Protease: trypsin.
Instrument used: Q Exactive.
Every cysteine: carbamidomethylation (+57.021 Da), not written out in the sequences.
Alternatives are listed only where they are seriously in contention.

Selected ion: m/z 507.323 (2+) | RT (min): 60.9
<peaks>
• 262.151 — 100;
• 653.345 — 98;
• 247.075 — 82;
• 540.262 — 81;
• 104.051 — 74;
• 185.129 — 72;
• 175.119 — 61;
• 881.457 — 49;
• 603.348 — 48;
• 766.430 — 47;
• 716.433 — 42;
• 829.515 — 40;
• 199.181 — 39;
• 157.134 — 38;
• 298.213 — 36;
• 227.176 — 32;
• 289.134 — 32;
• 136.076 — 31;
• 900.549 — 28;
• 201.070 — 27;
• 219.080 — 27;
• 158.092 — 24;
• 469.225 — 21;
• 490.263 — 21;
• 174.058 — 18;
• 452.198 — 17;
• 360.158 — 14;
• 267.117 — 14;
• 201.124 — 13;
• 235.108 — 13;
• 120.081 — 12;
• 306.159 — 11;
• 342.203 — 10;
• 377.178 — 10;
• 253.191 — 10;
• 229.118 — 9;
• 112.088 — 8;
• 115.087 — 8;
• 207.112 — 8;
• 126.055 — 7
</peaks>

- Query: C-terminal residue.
  Arginine, symbol R.

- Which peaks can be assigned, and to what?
  262.151 [y2+], 185.129 [b2+], 175.119 [y1+], 603.348 [y5+], 716.433 [y6+], 829.515 [y7+], 199.181 [internal LL-CO], 157.134 [a2+], 298.213 [b3+], 227.176 [internal LL], 900.549 [y8+], 158.092 [y1-NH3+], 490.263 [y4+], 201.124 [internal LD-CO], 342.203 [internal LLD], 377.178 [y3+], 229.118 [internal LD], 112.088 [imm. R-NH3]

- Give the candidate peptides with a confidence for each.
  IALLLLDSR, probability 99%